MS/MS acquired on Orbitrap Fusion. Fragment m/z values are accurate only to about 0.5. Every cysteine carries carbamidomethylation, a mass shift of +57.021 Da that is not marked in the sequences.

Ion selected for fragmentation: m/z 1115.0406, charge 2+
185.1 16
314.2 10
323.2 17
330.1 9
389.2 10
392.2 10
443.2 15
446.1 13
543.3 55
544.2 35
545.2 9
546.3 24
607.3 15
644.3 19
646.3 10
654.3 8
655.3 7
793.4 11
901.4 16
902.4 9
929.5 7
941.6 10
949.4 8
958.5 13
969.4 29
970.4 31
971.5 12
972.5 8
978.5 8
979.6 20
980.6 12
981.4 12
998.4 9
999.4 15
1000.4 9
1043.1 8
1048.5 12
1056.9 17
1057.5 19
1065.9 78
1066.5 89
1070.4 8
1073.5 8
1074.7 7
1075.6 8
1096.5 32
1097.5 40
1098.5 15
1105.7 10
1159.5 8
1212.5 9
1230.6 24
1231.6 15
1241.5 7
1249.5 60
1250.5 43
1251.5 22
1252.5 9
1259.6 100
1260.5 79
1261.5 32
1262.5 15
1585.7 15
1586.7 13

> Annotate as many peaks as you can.
- 323.2: y3 +PAK[Label:13C(6)15N(2)]
- 644.3: y6 +PGS[Phospho]
- 999.4: y9 +PEE
- 1070.4: y10 +A
- 607.3: b5
- 793.4: b7 +GE
- 929.5: b8 +K[Label:13C(6)15N(2)]
- 1159.5: b10 +ET
- 1230.6: b11 +A
- 1585.7: b14 +PEE
- 392.2: y4-H3PO4
- 546.3: y6-H3PO4
- 1073.5: y11-H3PO4
- 941.6: y18-H3PO4^2
- 646.3: b6-H2O
- 1212.5: b11-H2O
- 901.4: y9-H3PO4 or a8
- 1066.5: precursor-H3PO4^2
- 1000.4: y9 isotope
- 1231.6: b11 isotope
- 1586.7: b14 isotope

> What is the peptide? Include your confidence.
K[Label:13C(6)15N(2)]LELDGEK[Label:13C(6)15N(2)]ETAPEEPGS[Phospho]PAK[Label:13C(6)15N(2)]
Certainty: high, 99%